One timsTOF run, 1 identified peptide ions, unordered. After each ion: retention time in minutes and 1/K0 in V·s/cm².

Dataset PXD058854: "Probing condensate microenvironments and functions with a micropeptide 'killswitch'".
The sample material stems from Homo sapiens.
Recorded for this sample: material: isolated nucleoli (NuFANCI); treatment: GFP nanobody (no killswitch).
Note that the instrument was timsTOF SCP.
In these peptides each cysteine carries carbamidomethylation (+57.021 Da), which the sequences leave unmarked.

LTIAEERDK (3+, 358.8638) RT 14.4 min; 1/K0 = 0.677